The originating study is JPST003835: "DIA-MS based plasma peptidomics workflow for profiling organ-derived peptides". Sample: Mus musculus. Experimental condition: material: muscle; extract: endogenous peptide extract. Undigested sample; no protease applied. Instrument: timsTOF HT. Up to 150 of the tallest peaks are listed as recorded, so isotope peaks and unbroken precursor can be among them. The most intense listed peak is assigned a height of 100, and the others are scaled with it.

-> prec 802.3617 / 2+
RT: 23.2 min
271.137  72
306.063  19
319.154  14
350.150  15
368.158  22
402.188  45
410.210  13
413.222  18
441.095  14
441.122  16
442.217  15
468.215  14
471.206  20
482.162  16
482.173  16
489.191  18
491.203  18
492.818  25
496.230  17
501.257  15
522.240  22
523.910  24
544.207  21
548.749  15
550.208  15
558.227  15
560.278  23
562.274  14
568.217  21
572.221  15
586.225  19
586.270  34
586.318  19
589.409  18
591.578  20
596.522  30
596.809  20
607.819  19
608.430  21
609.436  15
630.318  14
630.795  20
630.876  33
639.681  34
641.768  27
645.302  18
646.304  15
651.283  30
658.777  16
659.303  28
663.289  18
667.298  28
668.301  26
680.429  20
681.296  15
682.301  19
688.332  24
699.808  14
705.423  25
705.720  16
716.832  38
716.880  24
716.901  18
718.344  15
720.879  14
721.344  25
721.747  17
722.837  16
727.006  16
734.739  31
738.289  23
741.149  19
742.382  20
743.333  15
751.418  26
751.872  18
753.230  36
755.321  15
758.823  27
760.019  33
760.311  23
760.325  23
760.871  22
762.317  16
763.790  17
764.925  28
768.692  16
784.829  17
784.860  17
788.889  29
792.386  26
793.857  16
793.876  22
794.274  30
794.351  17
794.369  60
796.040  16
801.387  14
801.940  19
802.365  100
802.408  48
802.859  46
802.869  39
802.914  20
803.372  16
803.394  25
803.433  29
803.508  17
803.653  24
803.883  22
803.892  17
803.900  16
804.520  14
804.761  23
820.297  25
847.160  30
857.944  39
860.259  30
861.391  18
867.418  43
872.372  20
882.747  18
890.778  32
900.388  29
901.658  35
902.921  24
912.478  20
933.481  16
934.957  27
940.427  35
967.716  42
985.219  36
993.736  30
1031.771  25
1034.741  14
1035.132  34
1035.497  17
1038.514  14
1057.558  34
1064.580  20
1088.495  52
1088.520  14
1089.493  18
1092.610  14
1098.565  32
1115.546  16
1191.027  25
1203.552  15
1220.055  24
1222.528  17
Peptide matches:
1) NGVMNSLQDRYGSY [probable, 90%]
Modifications: none
Elemental formula: C67H102N20O24S
Precursor mass error: -0.5 ppm
Share of listed intensity explained: 18%
Backbone bonds with an ion: 7 of 13
Precursor neutral mass: 1602.709 Da
Residues whose order the peaks leave open: N1-G2, S6-Q8, Y11-Y14
Ions assigned:
| m/z | ion |
|---|---|
| 489.191 | y4 |
| 645.302 | y5 |
| 760.325 | y6 |
| 1088.495 | y9 |
| 667.298 | y11++ |
| 716.832 | y12++ |
| 271.137 | b3 |
| 402.188 | b4 |
| 1115.546 | b10 |
| 658.777 | y11-NH3++ |
| 586.225 | b6-NH3 |
| 630.795 | b11-H2O++ |
| 659.303 | b12-H2O++ |
| 793.857 | precursor-NH3++ |
| 802.365 | precursor++ |
| 646.304 | y5 isotope |
| 802.859 | precursor++ isotope |
| 802.869 | precursor++ isotope |
| 803.372 | precursor++ 2nd isotope |
| 1089.493 | y9 isotope |